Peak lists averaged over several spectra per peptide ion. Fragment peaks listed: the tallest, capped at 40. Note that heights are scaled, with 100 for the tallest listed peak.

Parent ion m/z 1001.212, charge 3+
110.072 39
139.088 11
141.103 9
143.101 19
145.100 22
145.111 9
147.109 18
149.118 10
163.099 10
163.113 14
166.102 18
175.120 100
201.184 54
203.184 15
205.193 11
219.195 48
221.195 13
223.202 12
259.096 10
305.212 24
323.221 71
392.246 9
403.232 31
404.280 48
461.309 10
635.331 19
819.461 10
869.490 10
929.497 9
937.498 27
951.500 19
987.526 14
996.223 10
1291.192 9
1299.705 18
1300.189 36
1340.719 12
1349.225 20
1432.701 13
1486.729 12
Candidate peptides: {"(itraq8)-VGFFNPIASEK(itraq8)EEGTRLDLDR": 0.90}
Modifications: an iTRAQ 8-plex tag on the N-terminus and an iTRAQ 8-plex tag on K11; Chemical formula: C119[13C]14H213N35[15N]2O41; Theoretical neutral mass: 3000.6130 Da; Matched intensity: 33%; Bonds covered: 5 of 20; Protein: Small ribosomal subunit protein bS16 (rpsP, P0A7T3)
Labelled peaks:
* 175.120 = y1
* 305.212 = whole tag
* 403.232 = y3
* 404.280 = b1
* 461.309 = b2
* 869.490 = b5
* 1291.192 = b18-H2O²⁺
* 1299.705 = y20²⁺
* 1300.189 = b18²⁺

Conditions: The biological material was derived from Escherichia coli. Fragmentation = HCD.